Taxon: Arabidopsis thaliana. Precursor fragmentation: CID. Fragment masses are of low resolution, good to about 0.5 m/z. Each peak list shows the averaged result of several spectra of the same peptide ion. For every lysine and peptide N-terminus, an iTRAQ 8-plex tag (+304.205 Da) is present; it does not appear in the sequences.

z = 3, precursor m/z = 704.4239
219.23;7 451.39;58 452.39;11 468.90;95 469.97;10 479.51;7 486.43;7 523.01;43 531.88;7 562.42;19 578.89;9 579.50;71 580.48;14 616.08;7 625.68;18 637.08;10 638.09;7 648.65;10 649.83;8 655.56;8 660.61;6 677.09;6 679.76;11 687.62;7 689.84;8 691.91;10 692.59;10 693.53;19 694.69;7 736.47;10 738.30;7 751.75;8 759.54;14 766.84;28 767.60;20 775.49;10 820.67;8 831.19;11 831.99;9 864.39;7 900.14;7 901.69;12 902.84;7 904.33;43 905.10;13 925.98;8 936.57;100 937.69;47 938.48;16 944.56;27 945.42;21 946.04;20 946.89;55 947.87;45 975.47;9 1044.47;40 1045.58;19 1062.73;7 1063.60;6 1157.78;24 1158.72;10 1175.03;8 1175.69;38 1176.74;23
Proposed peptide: VEILSESLPFIQK
Confidence: very strong
Molecular formula: C84[13C]14H163N21[15N]2O27 | Calculated mass: 2110.2499 Da | Organism: Arabidopsis thaliana | Order not shown by the fragments: V1-L4, S5-E6
Labelled peaks: 451.39 = y1, 579.50 = y2, 692.59 = y3, 936.57 = y5, 468.90 = y5^2, 677.09 = y9^2, 759.54 = b4, 975.47 = b6, 1062.73 = b7, 531.88 = b7^2, 1175.69 = b8, 637.08 = b9^2, 831.19 = b12^2, 562.42 = y2-17, 479.51 = b6-18^2, 523.01 = b7-18^2, 452.39 = y1 iso1, 580.48 = y2 iso1, 937.69 = y5 iso1, 1176.74 = b8 iso1